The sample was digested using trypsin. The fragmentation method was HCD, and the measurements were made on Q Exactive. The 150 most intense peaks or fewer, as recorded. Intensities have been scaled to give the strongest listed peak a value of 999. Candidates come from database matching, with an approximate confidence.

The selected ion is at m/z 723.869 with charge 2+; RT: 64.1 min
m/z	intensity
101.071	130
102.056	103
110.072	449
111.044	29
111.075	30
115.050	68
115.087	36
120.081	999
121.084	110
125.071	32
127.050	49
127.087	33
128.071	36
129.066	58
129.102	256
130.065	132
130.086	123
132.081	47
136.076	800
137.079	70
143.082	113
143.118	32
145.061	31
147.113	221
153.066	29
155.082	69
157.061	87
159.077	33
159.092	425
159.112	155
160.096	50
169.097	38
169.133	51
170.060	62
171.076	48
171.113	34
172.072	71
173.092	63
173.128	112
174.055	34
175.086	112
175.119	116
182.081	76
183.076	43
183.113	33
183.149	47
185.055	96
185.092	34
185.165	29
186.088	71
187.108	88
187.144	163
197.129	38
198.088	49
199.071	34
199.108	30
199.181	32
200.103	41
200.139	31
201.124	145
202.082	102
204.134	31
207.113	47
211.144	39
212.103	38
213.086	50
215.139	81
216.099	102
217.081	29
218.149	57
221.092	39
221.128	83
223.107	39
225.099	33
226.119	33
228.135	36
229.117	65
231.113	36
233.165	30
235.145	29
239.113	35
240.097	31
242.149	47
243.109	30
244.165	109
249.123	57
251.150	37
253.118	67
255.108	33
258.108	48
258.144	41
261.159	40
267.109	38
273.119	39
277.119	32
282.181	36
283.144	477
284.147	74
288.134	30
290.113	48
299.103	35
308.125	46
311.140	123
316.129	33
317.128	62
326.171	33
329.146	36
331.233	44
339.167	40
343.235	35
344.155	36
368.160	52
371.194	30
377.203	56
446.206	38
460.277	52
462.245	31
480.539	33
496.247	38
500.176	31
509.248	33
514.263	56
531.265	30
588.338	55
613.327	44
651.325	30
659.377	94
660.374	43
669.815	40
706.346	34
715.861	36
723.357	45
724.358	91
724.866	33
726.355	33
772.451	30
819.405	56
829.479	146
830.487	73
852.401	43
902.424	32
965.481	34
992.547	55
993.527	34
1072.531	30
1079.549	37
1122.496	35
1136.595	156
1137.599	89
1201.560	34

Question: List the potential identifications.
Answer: FYGSYGLAQELAK
Certainty: 99%

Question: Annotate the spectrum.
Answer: 120.08 imm(F) | 136.08 imm(Y) | 283.14 a2 | 129.10 y1-H2O | 147.11 y1 | 1136.60 y11 | 829.48 y8 | 201.12 y2-NH3 | 101.07 imm(Q) | 130.09 y1-NH3 | 311.14 b2 | 121.08 imm(F) 13C | 102.06 imm(E) | 659.38 y6 | 1137.60 y11 13C | 284.15 a2 13C | 830.49 y8 13C | 137.08 imm(Y) 13C | 218.15 y2 | 992.55 y9 | 588.34 y5 | 368.16 b3 | 460.28 y4 | 290.11 YGS-H2O internal | 242.15 GLA internal | 308.13 YGS internal | 331.23 y3 | 329.15 AQE internal | 200.14 y2-H2O | 371.19 QEL internal | 772.45 y7

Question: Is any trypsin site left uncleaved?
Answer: None present.

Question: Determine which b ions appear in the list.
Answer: b2 and b3.